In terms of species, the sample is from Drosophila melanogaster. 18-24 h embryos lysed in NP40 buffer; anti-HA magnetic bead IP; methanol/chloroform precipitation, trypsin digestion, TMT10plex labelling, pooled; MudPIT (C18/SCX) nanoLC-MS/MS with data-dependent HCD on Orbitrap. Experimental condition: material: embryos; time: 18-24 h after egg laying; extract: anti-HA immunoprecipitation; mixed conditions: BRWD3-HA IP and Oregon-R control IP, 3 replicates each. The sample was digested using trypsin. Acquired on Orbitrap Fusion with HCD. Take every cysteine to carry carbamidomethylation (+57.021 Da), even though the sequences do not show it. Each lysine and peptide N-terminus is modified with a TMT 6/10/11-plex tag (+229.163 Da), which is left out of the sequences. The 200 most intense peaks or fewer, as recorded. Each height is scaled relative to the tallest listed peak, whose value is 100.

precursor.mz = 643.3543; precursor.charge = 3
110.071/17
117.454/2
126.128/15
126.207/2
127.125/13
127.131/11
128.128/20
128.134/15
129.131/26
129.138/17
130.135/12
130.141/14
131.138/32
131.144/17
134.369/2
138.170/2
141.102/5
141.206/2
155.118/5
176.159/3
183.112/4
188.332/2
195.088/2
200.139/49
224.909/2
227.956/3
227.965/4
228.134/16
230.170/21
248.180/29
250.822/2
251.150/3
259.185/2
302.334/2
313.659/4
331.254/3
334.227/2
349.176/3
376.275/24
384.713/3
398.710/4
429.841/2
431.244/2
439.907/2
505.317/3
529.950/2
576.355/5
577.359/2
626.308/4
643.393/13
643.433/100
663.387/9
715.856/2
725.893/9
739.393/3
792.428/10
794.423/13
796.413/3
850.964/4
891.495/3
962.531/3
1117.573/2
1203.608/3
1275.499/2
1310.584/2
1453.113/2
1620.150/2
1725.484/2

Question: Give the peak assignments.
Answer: 376.275 y1+ +K; 505.317 y2+ +E; 576.355 y3+ +A; 663.387 y4+ +S; 792.428 y5+ +E; 891.495 y6+ +V; 962.531 y7+ +A; 1203.608 y10-H2O+; 110.071 Imm-H; 230.170 intact tag; 126.128 tag reporter; 127.125 tag reporter; 127.131 tag reporter; 128.128 tag reporter; 128.134 tag reporter; 129.131 tag reporter; 129.138 tag reporter; 130.135 tag reporter; 130.141 tag reporter; 131.138 tag reporter; 131.144 tag reporter; 577.359 y3+ isotope

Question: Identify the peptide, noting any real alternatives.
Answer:
* NIIHGSDAVESAEK [very strong]

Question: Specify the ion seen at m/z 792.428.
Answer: The ion observed at m/z 792.428 is y5+. It represents the last 5 residues (ESAEK), charge 1+.

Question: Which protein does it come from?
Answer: Nucleoside diphosphate kinase (awd, P08879), residues 116 to 129.

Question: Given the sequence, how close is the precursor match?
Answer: The error is -0.3 ppm relative to the theoretical m/z of 643.3545.

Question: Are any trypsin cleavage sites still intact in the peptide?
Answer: Count: 0.